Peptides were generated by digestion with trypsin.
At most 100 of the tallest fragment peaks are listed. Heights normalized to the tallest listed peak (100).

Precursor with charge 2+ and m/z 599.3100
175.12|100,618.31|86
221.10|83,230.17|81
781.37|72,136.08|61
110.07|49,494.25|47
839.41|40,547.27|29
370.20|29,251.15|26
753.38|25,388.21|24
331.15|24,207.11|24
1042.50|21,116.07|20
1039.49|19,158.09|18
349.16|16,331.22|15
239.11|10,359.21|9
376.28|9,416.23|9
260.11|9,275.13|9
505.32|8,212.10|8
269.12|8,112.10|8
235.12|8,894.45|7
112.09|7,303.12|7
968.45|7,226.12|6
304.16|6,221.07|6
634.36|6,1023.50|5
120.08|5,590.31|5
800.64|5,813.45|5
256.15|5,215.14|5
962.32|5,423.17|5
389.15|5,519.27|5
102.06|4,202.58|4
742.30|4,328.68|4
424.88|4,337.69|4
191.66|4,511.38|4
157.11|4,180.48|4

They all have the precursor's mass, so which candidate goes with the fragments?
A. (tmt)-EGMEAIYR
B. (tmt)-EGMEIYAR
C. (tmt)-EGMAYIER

Best fit: C

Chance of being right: 99%
Peak assignments: 102.06: imm. E | 112.09: imm. R-NH3 | 136.08: imm. Y | 157.11: y(1)-H2O | 158.09: y(1)-NH3 | 175.12: y(1) | 230.17: cleaved tag | 260.11: GMA internal | 304.16: y(2) | 331.22: a(1) | 359.21: b(1) | 416.23: b(2) | 423.17: GMAY internal | 519.27: a(3) | 547.27: b(3) | 590.31: precursor-H2O²⁺ | 618.31: b(4) | 753.38: a(5) | 781.37: b(5) | 839.41: y(7) | 894.45: b(6) | 1023.50: b(7)